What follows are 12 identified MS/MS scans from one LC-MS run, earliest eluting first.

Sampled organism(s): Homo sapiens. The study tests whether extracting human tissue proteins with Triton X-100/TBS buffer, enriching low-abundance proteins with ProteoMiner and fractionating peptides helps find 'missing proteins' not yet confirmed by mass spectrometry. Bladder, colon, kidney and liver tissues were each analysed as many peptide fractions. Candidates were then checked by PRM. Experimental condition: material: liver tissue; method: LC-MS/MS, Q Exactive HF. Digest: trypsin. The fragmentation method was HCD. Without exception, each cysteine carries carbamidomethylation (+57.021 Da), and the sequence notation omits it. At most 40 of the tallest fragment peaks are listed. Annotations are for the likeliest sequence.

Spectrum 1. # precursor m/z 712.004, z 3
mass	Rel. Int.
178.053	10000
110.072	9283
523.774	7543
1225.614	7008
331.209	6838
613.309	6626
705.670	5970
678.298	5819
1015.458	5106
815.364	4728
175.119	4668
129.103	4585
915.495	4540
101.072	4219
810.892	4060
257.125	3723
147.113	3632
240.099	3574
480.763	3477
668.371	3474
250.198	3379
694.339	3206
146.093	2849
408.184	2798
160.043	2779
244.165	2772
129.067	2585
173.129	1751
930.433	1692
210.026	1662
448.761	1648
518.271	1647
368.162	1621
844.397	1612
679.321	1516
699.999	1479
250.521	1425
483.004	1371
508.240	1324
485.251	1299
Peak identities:
y1 175.119
y6 518.271
y7 678.298
y8 815.364
y8 2+ 408.184
y10 1015.458
y10 2+ 508.240
y12 1225.614
y12 2+ 613.309
y16 2+ 810.892
b2 257.125
y18-NH3 2+ 930.433
b2-NH3 240.099
b3-NH3 368.162
a1 101.072
parent-H2O 3+ 705.670
AG internal 129.067
H immonium 110.072
Best candidate: QQQQSGNHPITVHCSAGAGR selected as M+1
Chance of being right: 85%
Runners-up: something unlisted, 15%

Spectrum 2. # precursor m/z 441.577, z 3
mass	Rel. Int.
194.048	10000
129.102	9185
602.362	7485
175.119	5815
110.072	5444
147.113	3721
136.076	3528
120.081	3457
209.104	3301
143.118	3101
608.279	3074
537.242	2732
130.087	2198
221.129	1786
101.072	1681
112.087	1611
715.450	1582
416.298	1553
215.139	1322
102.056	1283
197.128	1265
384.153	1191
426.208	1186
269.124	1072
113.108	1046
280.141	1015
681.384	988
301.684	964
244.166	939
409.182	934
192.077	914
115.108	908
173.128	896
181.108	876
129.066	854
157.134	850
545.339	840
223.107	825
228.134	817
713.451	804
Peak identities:
y1 175.119
y3 416.298
y4 545.339
y5 602.362
y5 2+ 301.684
y6 715.450
b2 209.104
b3 280.141
b4 409.182
b5 537.242
b5 2+ 269.124
b6 608.279
a2 181.108
Q immonium 101.072
E immonium 102.056
H immonium 110.072
R-NH3 immonium 112.087
Best candidate: AHAEQAIGQ(deam)LKR
Chance of being right: 99%

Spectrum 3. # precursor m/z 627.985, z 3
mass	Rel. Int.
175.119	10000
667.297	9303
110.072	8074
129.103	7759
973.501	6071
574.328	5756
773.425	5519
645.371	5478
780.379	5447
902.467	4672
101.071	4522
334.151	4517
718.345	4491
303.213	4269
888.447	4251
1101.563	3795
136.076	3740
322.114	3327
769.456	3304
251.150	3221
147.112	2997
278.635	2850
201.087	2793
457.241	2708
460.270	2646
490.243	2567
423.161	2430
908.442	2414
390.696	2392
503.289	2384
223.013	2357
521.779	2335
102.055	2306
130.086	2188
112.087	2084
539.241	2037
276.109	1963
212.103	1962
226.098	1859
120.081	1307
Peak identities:
y1 175.119
y2 303.213
y4 503.289
y5 574.328
y6 645.371
y7 773.425
y8 902.467
y9 973.501
y10 1101.563
b2 251.150
b4 539.241
b5 667.297
b5 2+ 334.151
b6 780.379
b6 2+ 390.696
b7 908.442
b8 2+ 490.243
AE internal 201.087
Q immonium 101.071
E immonium 102.055
H immonium 110.072
R-NH3 immonium 112.087
Best candidate: HLCQQLQAEQAAAEKR selected as M+1
Chance of being right: 90%

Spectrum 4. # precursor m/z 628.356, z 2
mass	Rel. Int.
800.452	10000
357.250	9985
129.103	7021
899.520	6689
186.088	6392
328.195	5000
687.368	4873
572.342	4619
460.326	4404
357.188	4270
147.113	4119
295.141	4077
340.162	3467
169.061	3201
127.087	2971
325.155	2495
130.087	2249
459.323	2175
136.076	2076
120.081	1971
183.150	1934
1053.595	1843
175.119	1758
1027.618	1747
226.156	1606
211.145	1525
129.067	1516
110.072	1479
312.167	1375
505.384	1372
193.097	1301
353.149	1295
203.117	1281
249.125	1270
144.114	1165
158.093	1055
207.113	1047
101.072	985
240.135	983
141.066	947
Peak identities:
y1 147.113
y3 357.250
y6 572.342
y7 687.368
y8 800.452
y9 899.520
y10 1027.618
b3 357.188
y1-H2O 129.103
y1-NH3 130.087
b3-NH3 340.162
GA internal 129.067
PI-CO internal 183.150
PI internal 211.145
Q immonium 101.072
Best candidate: (carb)-GQKVLDSGAPIK
Chance of being right: 90%
Runners-up: GQK(carb)VLDSGAPIK, 10%

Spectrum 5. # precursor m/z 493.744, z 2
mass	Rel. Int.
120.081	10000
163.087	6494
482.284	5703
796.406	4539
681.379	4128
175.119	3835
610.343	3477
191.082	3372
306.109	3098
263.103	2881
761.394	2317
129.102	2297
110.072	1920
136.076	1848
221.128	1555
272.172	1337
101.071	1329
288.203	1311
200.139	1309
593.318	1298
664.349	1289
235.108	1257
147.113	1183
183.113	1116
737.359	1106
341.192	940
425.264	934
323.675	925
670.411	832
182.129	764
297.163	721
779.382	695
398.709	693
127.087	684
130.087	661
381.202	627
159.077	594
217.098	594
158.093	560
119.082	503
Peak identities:
y1 175.119
y2 288.203
y3 425.264
y4 482.284
y5 610.343
y6 681.379
y6 2+ 341.192
y7 796.406
y7 2+ 398.709
b1 191.082
b2 306.109
y1-NH3 158.093
y5-NH3 593.318
y5-NH3 2+ 297.163
y6-NH3 664.349
y7-NH3 779.382
a1 163.087
Q immonium 101.071
H immonium 110.072
F immonium 120.081
Best candidate: (carb)-FDAQGHLR
Chance of being right: 99%

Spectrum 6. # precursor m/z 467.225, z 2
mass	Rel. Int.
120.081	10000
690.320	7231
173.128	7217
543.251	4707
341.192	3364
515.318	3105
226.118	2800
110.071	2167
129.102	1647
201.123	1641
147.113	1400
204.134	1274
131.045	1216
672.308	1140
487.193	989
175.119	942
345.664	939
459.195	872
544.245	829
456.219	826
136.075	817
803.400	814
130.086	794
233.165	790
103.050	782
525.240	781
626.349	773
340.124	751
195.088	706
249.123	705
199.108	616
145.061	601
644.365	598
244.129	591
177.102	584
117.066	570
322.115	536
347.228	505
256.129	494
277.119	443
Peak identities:
y1 147.113
y2 204.134
y3 341.192
y4 456.219
y5 543.251
y6 690.320
y6 2+ 345.664
y7 803.400
b1 131.045
b2 244.129
y1-H2O 129.102
y1-NH3 130.086
y5-H2O 525.240
y6-H2O 672.308
b2-H2O 226.118
a1 103.050
HG internal 195.088
SDH-H2O internal 322.115
SDH internal 340.124
FSDH internal 487.193
H immonium 110.071
F immonium 120.081
Best candidate: (carb)-SLFSDHGK
Chance of being right: 99%

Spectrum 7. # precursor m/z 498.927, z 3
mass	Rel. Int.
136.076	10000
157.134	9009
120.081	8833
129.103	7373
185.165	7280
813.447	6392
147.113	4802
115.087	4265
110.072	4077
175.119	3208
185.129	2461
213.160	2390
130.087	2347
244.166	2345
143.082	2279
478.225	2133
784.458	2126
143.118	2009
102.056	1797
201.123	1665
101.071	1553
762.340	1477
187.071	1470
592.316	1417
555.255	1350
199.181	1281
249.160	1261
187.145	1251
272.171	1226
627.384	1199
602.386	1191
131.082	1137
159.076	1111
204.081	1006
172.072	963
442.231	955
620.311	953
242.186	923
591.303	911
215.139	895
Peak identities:
y1 147.113
y6 762.340
y10 2+ 620.311
b1 143.082
y1-H2O 129.103
y1-NH3 130.087
y4-H2O 478.225
y9-NH3 2+ 555.255
a1 115.087
Q immonium 101.071
E immonium 102.056
H immonium 110.072
Y immonium 136.076
Best candidate: (carb)-VLLQHVHEGYEK
Chance of being right: 90%

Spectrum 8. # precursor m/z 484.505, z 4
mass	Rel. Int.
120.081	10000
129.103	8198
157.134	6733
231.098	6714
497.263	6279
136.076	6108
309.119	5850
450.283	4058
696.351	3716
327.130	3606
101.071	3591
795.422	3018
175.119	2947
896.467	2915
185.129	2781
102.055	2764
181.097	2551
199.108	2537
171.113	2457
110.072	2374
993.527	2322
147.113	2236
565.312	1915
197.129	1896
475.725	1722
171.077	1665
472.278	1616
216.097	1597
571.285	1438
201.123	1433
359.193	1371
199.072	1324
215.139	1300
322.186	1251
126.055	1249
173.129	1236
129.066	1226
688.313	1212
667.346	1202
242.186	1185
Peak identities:
y1 147.113
y3 450.283
y4 565.312
y5 696.351
y6 795.422
y7 896.467
y8 993.527
y8 2+ 497.263
y1-H2O 129.103
a2 216.097
Q immonium 101.071
E immonium 102.055
F immonium 120.081
Best candidate: (carb)-EALKESQLPTVMDFRK
Chance of being right: 90%

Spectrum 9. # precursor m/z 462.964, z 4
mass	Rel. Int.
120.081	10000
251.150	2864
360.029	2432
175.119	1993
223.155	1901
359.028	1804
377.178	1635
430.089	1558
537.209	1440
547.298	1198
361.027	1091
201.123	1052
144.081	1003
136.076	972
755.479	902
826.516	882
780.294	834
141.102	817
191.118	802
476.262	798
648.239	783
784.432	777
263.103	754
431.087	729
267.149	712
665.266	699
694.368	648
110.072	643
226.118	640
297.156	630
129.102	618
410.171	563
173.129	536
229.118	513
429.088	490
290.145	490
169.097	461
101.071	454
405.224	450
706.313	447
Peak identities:
y1 175.119
y2 290.145
y3 377.178
y4 537.209
y5 665.266
y6 780.294
b2 251.150
b4 405.224
b5 476.262
b6 547.298
b7 694.368
y5-NH3 648.239
a2 223.155
DI-CO internal 201.123
PGA internal 226.118
DI internal 229.118
FD internal 263.103
PGAA internal 297.156
FFD internal 410.171
Q immonium 101.071
H immonium 110.072
F immonium 120.081
Best candidate: HIPGAAFFDIDQCSDR
Chance of being right: 99%

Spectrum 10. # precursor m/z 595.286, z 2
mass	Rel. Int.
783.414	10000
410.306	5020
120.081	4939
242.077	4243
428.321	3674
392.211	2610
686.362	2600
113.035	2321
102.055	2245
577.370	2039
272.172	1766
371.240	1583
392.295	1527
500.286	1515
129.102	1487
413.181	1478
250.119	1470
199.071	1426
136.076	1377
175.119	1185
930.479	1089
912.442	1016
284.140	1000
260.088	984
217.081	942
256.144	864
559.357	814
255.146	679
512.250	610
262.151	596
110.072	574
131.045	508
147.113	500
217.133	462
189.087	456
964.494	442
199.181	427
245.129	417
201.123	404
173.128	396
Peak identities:
y1 175.119
y2 272.172
y3 371.240
y4 500.286
y5 686.362
y6 783.414
y6 2+ 392.211
y7 930.479
b1 131.045
b2 260.088
y2-NH3 255.146
b2-H2O 242.077
FP-CO internal 217.133
FP internal 245.129
PW-CO internal 256.144
PW internal 284.140
PWE internal 413.181
PWEV internal 512.250
E immonium 102.055
F immonium 120.081
Best candidate: (carb)-SEFPWEVPR
Chance of being right: 99%

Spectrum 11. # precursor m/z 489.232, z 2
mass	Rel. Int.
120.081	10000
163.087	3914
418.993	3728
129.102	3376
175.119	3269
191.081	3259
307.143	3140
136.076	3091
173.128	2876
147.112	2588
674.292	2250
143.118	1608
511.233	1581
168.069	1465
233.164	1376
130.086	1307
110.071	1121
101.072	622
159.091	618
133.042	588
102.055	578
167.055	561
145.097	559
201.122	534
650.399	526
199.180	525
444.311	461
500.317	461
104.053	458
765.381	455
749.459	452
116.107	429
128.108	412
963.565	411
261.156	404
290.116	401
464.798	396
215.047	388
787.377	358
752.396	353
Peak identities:
y1 147.112
y2 307.143
y4 511.233
y5 674.292
y6 787.377
b1 191.081
y1-H2O 129.102
y1-NH3 130.086
y2-NH3 290.116
a1 163.087
F immonium 120.081
C(cam) immonium 133.042
Y immonium 136.076
Best candidate: (carb)-FLYGFCK
Chance of being right: 99%

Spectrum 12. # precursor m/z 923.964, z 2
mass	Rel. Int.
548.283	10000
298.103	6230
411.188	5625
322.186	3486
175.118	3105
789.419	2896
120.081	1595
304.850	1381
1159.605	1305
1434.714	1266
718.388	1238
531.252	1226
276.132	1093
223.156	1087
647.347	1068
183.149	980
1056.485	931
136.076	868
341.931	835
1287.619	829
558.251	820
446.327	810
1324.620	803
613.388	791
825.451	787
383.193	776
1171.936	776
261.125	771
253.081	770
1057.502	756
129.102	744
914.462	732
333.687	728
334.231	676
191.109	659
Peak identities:
y1 175.118
y2 322.186
y4 548.283
y5 647.347
y6 718.388
y7 789.419
y10 1159.605
y12 1434.714
y4-NH3 531.252
FQ internal 276.132
F immonium 120.081
Best candidate: (ac)-QEIFQEQLAAVPEFR
Chance of being right: 90%